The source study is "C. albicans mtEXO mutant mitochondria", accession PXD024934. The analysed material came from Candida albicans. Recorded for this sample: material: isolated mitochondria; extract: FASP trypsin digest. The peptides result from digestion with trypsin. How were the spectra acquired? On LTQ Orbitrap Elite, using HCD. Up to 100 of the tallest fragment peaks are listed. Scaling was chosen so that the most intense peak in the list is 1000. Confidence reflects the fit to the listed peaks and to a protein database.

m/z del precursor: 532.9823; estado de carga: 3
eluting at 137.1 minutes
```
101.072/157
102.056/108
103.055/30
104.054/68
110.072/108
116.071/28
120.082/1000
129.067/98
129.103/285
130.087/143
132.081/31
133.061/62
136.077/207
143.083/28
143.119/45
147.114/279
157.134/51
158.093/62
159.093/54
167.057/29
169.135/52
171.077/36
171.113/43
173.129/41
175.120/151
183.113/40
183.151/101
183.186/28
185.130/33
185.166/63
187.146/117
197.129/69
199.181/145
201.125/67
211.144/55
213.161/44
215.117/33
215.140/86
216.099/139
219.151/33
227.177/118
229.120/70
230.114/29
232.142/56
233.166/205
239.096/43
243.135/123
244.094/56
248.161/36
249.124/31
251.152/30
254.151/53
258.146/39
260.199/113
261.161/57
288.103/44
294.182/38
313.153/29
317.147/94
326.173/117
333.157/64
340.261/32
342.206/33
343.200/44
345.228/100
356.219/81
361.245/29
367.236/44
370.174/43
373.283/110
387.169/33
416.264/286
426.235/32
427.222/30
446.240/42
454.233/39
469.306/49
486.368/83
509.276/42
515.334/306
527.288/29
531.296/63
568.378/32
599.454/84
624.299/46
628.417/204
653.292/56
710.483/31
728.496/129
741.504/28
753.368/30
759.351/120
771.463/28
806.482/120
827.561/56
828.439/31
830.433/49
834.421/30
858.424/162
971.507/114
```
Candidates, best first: {"TNTPIDQVELIIIK": "99%"}
PTMs: none; Elemental formula: C72H125N17O23; Precursor mass error: +7.3 ppm; Bond coverage: 10 of 13; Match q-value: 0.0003; Protein match: Proteasome regulatory particle lid subunit (RPN9, A0A1D8PGA6); Precursor neutral mass: 1595.925 Da
Labelled peaks:
101.072 imm(Q)
102.056 imm(E)
129.103 y1-H2O
130.087 y1-NH3
147.114 y1
187.146 y3²⁺
216.099 b2
260.199 y2
317.147 b3
373.283 y3
469.306 y8-H2O²⁺
486.368 y4
509.276 b5-H2O
527.288 b5
599.454 y5
624.299 b6-H2O
710.483 y6-H2O
728.496 y6
827.561 y7
Apparently also in the isolation window: KSDLEADVLLVAIGR [z=3] - y1 175.120, y2 232.142, y3 345.228, y4 416.264, y5 515.334, y6 628.417, y7 741.504, b8 858.424, b9 971.507